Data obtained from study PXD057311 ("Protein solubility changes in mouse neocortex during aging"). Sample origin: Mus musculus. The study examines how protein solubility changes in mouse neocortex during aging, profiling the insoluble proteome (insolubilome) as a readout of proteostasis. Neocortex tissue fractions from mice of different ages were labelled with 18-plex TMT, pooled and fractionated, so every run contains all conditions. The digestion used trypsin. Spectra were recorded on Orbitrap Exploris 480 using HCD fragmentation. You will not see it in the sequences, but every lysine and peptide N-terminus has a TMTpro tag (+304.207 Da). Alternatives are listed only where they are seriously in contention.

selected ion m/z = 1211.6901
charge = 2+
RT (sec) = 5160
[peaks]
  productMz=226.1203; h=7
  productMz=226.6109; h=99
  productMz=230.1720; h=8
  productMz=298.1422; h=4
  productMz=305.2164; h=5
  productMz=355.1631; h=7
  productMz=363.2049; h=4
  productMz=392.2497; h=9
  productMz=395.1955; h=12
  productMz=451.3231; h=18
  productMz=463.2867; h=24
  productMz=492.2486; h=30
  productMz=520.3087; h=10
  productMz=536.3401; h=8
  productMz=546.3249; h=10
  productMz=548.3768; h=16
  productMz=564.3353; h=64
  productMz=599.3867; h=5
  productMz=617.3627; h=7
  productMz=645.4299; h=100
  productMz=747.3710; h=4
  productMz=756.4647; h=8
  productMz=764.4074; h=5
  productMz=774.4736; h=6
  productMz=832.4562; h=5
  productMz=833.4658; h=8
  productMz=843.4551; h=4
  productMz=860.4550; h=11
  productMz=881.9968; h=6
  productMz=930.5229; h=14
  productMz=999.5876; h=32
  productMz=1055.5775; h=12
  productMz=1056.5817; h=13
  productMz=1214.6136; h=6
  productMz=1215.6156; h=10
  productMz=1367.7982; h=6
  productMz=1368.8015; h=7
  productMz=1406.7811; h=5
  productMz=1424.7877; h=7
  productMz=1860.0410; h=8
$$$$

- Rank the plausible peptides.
  SATPPPAEPASLPQEPPK
Certainty: 0.99

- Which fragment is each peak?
  int PQ at 226.12 | int PAE at 298.14 | tag ion at 305.22 | int PQE at 355.16 | int PPPA at 363.20 | b1+ at 392.25 | int PPAE at 395.20 | y1+ at 451.32 | b2+ at 463.29 | int PPPAE at 492.25 | a3+ at 536.34 | b3-H2O+ at 546.32 | y2+ at 548.38 | b3+ at 564.34 | y3+ at 645.43 | y4-H2O+ at 756.46 | y4+ at 774.47 | y6+ at 999.59 | b8+ at 1055.58 | b8+ isotope at 1056.58 | y10+ at 1367.80 | y10+ isotope at 1368.80

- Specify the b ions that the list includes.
  b1, b2, b3 and b8.